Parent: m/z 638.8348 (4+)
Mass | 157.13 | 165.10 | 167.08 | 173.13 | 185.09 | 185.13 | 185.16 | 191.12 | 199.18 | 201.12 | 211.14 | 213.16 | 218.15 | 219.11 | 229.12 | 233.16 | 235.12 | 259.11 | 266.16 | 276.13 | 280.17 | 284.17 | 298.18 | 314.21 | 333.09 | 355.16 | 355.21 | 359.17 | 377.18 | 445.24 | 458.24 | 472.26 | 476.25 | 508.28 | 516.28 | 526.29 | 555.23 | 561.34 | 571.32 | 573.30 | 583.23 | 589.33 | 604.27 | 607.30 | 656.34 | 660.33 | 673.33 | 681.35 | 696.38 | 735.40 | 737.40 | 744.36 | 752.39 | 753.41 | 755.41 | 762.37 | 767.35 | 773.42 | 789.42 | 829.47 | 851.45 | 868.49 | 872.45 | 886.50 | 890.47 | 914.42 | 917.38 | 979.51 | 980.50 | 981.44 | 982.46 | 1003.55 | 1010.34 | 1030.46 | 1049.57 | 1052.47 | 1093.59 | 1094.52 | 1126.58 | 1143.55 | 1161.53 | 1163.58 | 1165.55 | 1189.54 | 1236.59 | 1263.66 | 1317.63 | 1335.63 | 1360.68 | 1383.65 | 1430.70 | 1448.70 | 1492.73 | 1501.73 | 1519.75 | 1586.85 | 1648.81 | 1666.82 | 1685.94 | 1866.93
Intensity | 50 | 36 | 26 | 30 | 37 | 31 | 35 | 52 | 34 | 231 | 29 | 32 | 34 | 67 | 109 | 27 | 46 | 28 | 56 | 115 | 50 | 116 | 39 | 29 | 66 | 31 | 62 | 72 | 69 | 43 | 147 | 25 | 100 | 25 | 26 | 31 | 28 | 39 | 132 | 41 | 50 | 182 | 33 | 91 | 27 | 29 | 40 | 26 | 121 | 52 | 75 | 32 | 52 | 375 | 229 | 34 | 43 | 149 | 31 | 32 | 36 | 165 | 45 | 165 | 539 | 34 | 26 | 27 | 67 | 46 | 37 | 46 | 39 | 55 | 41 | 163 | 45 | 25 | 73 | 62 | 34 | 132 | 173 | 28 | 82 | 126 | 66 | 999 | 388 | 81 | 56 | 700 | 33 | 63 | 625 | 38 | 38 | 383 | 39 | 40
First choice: FQTVIPSIFAIGDC(cam)IHGPMLAHK
Confidence in the match: 0.99
Modifications: carbamidomethylation on C14; Calculated monoisotopic mass: 2551.3080 Da; Precursor mass error: +0.8 ppm; Explained intensity: 70%; Cleavages seen: 17 of 22; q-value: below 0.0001; Source protein: Dihydrolipoamide dehydrogenase (g.22766, A0A1B6GMW1); Residues: 4-26
Interpreted peaks: 284.17 = y(2); 355.21 = y(3); 696.38 = y(6); 753.41 = y(7); 890.47 = y(8); 1003.55 = y(9); 1163.58 = y(10); 1335.63 = y(12); 1448.70 = y(13); 1519.75 = y(14); 1666.82 = y(15); 1866.93 = y(17); 276.13 = b(2); 377.18 = b(3); 476.25 = b(4); 589.33 = b(5); 773.42 = b(7); 886.50 = b(8); 266.16 = y(2)-H2O; 1317.63 = y(12)-H2O; 1430.70 = y(13)-H2O; 1501.73 = y(14)-H2O; 1648.81 = y(15)-H2O; 259.11 = b(2)-NH3; 359.17 = b(3)-H2O; 458.24 = b(4)-H2O; 571.32 = b(5)-H2O; 755.41 = b(7)-H2O; 868.49 = b(8)-H2O; 561.34 = a(5); 157.13 = internal AI-CO; 167.08 = internal PS-H2O; 173.13 = internal TV-CO; 185.09 = internal PS; 185.13 = internal AI; 185.16 = internal VI-CO; 191.12 = internal FA-CO; 201.12 = internal TV; 211.14 = internal IP; 213.16 = internal VI; 219.11 = internal FA; 280.17 = internal IPS-H2O; 298.18 = internal IPS; 314.21 = internal TVI; 333.09 = internal GDC(cam); 445.24 = internal PSIF; 516.28 = internal PSIFA
Probable co-eluting peptide: DLVLLPHFQDYEIIAK, charge 3, m/z 638.68; its peaks: 218.15 = y(2); 229.12 = b(2); 851.45 = y(7); 979.51 = y(8); 1126.58 = y(9); 1360.68 = y(11); 1586.85 = y(13)

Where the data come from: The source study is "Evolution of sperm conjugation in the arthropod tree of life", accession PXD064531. The sample: organism: Cuerna striata; material: spermatostyles (pooled from several males); extract: SDS-PAGE gel slice, in-gel tryptic digest; fraction: gel slice 2. The proteins underwent trypsin digestion. The peptides were measured on Orbitrap Fusion Lumos.